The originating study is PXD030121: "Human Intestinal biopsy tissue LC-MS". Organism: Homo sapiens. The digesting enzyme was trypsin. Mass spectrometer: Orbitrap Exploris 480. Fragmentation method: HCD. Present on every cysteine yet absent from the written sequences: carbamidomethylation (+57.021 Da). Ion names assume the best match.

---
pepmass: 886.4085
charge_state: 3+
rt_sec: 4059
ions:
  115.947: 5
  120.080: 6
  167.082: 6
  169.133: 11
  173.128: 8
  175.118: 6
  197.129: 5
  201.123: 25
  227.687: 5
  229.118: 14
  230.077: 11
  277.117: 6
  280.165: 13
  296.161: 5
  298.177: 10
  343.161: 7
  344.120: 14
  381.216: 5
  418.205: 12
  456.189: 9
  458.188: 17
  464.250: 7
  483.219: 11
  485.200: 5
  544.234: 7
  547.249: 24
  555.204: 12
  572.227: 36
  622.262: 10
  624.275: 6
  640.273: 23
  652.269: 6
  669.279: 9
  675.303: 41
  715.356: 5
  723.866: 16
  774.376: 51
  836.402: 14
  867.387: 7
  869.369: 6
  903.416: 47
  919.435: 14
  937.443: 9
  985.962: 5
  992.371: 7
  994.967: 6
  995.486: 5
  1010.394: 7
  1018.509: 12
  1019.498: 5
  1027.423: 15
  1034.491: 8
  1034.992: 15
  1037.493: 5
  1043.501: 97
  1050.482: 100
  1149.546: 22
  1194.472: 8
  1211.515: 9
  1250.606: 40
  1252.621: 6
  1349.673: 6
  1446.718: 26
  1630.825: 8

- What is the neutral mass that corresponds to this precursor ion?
  The neutral mass is 2656.204 Da, from (m/z − 1.00728) × 3.

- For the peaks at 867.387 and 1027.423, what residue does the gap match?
  Gap 160.036: cysteine (C) with carbamidomethylation, residue mass 160.031.

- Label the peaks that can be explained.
  175.12,y1 +R
418.21,y3 +NE
547.25,y4 +E
675.30,y5 +Q
774.38,y6 +V
903.42,y7 +E
1050.48,y8 +F
1149.55,y9 +V
1250.61,y10 +T
1349.67,y11 +V
1446.72,y12 +P
723.87,y12++
1630.83,y14 +PS
994.97,y17++ +PTC
1043.50,y18++ +P
229.12,b2 +DI
343.16,b3 +N
458.19,b4 +D
572.23,b5 +N
669.28,b6 +P
867.39,b8 +PT
1027.42,b9 +C
1211.52,b11 +PS
715.36,y12-NH3++
937.44,y16-H2O++
985.96,y17-H2O++
1034.49,y18-H2O++
1034.99,y18-NH3++
555.20,b5-NH3
652.27,b6-NH3
1010.39,b9-NH3
1194.47,b11-NH3
201.12,a2
544.23,a5
169.13,internal PV-CO
197.13,internal PV
230.08,internal ND
277.12,internal FE
280.17,internal PVT-H2O
296.16,internal PPT
298.18,internal PVT
344.12,internal NDN
381.22,internal PSPV
456.19,internal PPTC
640.27,internal PPTCPS
120.08,imm(F)

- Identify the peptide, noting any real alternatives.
    DINDNPPTCPSPVTVFEVQENER 0.99

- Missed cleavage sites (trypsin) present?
  No missed sites.

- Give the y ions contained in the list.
  y1, y3, y4, y5, y6, y7, y8, y9, y10, y11, y12, y14, y17 and y18.